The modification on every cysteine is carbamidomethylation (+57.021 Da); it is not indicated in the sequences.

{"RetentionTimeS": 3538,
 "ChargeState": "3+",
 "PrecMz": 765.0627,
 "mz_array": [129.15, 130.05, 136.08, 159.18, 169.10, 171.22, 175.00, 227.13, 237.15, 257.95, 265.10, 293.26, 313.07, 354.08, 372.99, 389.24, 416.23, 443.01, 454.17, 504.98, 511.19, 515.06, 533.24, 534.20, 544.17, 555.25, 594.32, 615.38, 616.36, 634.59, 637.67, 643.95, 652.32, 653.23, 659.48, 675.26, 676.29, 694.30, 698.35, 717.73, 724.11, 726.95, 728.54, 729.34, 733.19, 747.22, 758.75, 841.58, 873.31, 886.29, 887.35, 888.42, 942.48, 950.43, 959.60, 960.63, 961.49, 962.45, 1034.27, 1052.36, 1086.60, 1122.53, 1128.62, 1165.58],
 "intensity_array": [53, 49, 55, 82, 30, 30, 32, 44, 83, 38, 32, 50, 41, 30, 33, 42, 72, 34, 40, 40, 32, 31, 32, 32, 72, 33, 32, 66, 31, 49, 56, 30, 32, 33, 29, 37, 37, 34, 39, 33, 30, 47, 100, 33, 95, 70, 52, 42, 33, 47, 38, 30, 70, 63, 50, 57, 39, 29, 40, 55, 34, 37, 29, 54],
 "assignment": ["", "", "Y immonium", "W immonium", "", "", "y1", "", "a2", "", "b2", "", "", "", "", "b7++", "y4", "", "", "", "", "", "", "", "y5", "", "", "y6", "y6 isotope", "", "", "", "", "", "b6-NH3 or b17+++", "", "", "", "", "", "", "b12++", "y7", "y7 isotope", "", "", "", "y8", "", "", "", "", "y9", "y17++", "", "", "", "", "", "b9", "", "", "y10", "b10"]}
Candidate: TYEGPKTDCIWTILAKPGSR
Match confidence: secure, 99%
Not ruled out: none found
Modifications: only the fixed ones; Precursor mass error: +3.9 ppm; Backbone bonds with an ion: 12 of 19; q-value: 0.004; Observed mass: 2292.166 Da

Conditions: The sample derives from Sus scrofa domesticus. Recorded for this sample: strain: Duroc; material: seminal plasma extracellular vesicles; method: nano-LC C18, Orbitrap Fusion Lumos, positive mode, data-dependent acquisition. Protease: trypsin. The fragmentation method was HCD. The fragment scans are low resolution (about ±0.5 m/z).